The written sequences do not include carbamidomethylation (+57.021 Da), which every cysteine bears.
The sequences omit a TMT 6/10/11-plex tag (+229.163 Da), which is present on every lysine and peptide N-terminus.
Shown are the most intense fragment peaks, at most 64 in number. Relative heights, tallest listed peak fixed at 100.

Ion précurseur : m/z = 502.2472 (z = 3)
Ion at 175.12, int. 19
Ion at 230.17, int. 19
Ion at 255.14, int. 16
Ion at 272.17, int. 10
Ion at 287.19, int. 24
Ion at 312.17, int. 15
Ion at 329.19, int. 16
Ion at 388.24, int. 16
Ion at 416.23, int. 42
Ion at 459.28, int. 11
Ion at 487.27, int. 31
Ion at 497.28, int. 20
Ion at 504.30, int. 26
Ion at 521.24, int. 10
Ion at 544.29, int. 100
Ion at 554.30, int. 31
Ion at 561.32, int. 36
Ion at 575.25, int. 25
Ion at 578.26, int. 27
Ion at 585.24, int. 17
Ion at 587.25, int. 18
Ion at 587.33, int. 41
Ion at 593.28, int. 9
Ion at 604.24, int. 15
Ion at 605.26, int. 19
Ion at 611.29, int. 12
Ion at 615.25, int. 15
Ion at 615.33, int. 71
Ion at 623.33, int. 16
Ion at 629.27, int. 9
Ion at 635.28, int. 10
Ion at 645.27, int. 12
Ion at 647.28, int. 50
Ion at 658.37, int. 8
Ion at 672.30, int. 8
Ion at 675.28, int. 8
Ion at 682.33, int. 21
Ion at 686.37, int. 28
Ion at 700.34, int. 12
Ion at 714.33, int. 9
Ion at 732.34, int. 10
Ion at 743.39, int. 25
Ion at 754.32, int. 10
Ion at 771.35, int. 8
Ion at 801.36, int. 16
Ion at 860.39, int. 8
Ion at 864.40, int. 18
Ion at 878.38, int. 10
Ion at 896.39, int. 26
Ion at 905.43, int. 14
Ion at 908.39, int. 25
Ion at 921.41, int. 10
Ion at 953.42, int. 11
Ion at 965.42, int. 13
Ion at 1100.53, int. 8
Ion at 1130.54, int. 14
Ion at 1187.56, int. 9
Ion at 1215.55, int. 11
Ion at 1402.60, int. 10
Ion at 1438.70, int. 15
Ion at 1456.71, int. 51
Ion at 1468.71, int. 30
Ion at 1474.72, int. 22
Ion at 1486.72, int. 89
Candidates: none found
Precursor neutral mass: 1503.720 Da

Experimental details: Sample species: Mus musculus. Experimental condition: strain: C57BL/6J; genotype: wild type. Enzyme used for proteolysis: trypsin. Spectra from Orbitrap Fusion Lumos.